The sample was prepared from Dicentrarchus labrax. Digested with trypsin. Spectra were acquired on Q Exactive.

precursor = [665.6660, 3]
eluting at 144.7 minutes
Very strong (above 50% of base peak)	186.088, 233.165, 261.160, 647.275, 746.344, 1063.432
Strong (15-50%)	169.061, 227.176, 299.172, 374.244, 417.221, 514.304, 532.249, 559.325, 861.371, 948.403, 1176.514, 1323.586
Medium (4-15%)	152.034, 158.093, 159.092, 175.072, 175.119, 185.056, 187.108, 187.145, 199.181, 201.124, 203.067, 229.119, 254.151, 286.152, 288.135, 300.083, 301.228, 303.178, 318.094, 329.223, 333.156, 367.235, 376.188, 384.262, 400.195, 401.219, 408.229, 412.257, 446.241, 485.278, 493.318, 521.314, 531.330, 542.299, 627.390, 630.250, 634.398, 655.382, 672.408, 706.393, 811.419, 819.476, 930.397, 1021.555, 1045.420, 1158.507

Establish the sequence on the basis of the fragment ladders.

Precursor record: m/z 665.6660 | charge 3+ | neutral mass 1993.976 Da.

y ladder from the C-terminus, baseline water + proton = 19.018:
y1 175.119: +156.101 = R
y2 303.178: +128.059 = Q
y3 417.221: +114.043 = N
y4 532.249: +115.028 = D
y5 647.275: +115.026 = D
y6 746.344: +99.069 = V
y7 861.371: +115.027 = D
y8 948.403: +87.032 = S
y9 1063.432: +115.029 = D
y10 1176.514: +113.082 = L/I
y11 1323.586: +147.072 = F
The whole peptide (MH+) lies 671.40 above the last y ion, matching a gap that this step does not resolve

Reading the b ions from the N-terminus, with a proton (1.007) as the start:
b2 186.088: +185.081 = maybe A + N, or G + Q; order not shown
b3 299.172: +113.084 = L/I
b4 412.257: +113.085 = L/I
b5 559.325: +147.068 = F
b6 672.408: +113.083 = L/I
b7 819.476: +147.068 = F

What the steps support is [185.081]LLFLFLDSDVDDNQR; they leave the rest open. L = Leu or Ile.

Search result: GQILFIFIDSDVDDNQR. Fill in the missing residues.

185.081: GQ, 185.080 by calculation
Total: 1993.975 Da calculated, 1993.976 Da from the precursor.

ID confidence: very high
Peak assignments: 158.093 -> a2; 169.061 -> b2-NH3; 175.072 -> DS-CO internal; 175.119 -> y1; 185.056 -> DS-H2O internal; 186.088 -> b2; 199.181 -> IL-CO internal; 201.124 -> ID-CO internal; 203.067 -> DS internal; 227.176 -> IL internal; 229.119 -> ID internal; 233.165 -> LF-CO internal; 261.160 -> LF internal; 286.152 -> y2-NH3; 299.172 -> b3; 300.083 -> DSD-H2O internal; 303.178 -> y2; 318.094 -> DSD internal; 374.244 -> ILF internal; 376.188 -> FID internal; 384.262 -> a4; 400.195 -> y3-NH3; 408.229 -> FIF internal; 412.257 -> b4; 417.221 -> y3; 521.314 -> LFIF internal; 531.330 -> a5; 532.249 -> y4; 542.299 -> b5-NH3; 559.325 -> b5; 630.250 -> y5-NH3; 647.275 -> y5; 655.382 -> b6-NH3; 672.408 -> b6; 746.344 -> y6; 819.476 -> b7; 861.371 -> y7; 930.397 -> y8-H2O; 948.403 -> y8; 1045.420 -> y9-H2O; 1063.432 -> y9; 1158.507 -> y10-H2O; 1176.514 -> y10; 1323.586 -> y11